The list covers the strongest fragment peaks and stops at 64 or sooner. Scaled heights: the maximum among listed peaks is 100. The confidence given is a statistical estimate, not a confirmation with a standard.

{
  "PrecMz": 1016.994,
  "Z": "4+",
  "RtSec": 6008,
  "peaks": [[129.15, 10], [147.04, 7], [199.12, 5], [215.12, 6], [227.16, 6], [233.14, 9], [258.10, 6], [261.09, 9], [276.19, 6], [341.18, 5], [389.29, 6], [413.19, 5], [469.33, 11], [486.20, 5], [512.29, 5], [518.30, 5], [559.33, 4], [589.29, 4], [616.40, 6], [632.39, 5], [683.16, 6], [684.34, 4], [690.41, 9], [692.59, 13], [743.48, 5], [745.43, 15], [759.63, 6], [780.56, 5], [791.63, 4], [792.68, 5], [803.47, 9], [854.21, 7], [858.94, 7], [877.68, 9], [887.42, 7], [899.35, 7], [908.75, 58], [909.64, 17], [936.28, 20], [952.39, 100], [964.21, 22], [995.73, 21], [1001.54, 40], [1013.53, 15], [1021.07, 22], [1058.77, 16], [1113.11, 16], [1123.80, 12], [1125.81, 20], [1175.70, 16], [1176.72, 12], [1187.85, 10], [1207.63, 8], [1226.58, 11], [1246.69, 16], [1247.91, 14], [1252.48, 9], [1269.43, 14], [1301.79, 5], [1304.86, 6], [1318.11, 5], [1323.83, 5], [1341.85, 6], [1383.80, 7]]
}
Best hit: MEPENKYLPELM(ox)AEKDSLDPSFTHAMQLLTAEIEK
Conf.: 0.70
Lower-ranked matches: M(ox)EPENKYLPELMAEKDSLDPSFTHAMQLLTAEIEK 0.25
The fragments leave the site open.
Protein match: KH domain-containing, RNA-binding, signal transduction-associated protein 1 (KHDRBS1, Q07666)
Species: Homo sapiens
Precursor neutral mass: 4063.947 Da
Peak labels under the best match:
147.04	y1
276.19	y2
389.29	y3
518.30	y4
589.29	y5
690.41	y6
803.47	y7
1175.70	y10
1246.69	y11
1383.80	y12
692.59	y12^2+
908.75	y16^2+
1123.80	y20^2+
1187.85	y21^2+
1252.48	y22^2+
858.94	y23^3+
1021.07	y27^3+
1058.77	y28^3+
1113.11	y29^3+
261.09	b2
616.40	b10^2+
1125.81	b19^2+
1341.85	b23^2+
964.21	b25^3+
1226.58	b32^3+
129.15	y1-H2O
258.10	y2-H2O
1013.53	y18-H2O^2+
233.14	a2
1176.72	y10 iso1

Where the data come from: The material is from Homo sapiens. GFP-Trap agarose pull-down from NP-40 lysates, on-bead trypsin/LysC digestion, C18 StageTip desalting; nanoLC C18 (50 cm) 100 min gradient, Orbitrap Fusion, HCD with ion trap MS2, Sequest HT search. Sample conditions: strain: HEK293T; material: cells; extract: GFP-Trap immunoprecipitate, on-bead tryptic digest. The peptides result from digestion with trypsin. Mass spectrometer Orbitrap Fusion, fragmentation HCD. Fragment tolerance: 0.5 m/z.